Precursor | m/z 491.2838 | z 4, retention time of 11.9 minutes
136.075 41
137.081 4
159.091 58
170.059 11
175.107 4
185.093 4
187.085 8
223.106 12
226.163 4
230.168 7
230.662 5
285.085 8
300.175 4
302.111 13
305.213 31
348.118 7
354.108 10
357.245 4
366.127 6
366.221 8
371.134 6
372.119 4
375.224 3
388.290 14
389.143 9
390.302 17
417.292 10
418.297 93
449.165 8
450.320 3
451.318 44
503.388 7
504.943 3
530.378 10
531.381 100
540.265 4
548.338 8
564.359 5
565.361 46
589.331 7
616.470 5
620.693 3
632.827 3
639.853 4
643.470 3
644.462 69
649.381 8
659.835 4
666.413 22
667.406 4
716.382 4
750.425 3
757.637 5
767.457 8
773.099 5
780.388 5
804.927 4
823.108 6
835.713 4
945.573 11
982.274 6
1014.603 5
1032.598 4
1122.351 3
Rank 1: [TMTpro]-LIIWDSYTTNK[TMTpro], very strong
Mass error: -3.0 ppm
Intensity explained: 75%
Bonds covered: 9 of 10
Measured neutral mass: 1961.106 Da
Order taken from the database: W4-D5
Peak annotations: 531.381 b2, 418.297 b1, 644.462 b3, 159.091 imm(W), 565.361 y2, 451.318 y1, 136.075 imm(Y), 305.213 whole tag, 666.413 y3, 390.302 a1, 302.111 internal WD, 945.573 b5, 389.143 internal WDS, 767.457 y4, 548.338 y2-NH3, 649.381 y3-NH3, 503.388 a2, 348.118 internal DSY-H2O, 371.134 internal WDS-H2O, 366.127 internal DSY, 616.470 a3, 1014.603 b6-H2O, 226.163 y1++, 659.835 y8++, 1032.598 b6, 716.382 y9++, 375.224 y4-H2O++, 750.425 y4-NH3

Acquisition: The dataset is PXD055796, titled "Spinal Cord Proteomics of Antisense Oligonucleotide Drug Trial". Organism of origin: Homo sapiens. Sample details: run type: fraction series; material: spinal cord tissue; extract: high-pH reversed-phase peptide fraction; fraction: 28. The peptides come from proteins digested with trypsin. Instrument: Orbitrap Astral, HCD.